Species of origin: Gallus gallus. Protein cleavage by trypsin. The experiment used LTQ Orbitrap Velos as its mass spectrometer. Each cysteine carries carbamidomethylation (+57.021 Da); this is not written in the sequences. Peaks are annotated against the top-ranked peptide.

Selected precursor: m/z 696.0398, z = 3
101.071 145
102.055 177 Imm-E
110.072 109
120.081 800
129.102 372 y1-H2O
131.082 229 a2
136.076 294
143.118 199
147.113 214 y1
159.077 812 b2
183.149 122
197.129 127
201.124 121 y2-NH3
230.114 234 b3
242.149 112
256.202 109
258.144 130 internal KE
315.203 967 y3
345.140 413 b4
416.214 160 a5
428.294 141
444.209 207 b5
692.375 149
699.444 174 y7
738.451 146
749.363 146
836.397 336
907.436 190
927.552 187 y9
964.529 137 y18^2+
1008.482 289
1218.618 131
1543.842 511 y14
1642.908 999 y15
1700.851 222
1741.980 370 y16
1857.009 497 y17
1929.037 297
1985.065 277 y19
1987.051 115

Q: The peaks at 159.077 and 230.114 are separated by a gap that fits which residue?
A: A residue mass of 71.037, that of alanine (A), matches the observed gap of 71.037.

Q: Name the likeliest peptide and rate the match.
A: TGADVVMEEVKEVATVLPAK - 99%

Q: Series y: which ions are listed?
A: y1, y3, y7, y9, y14, y15, y16, y17, y18 and y19.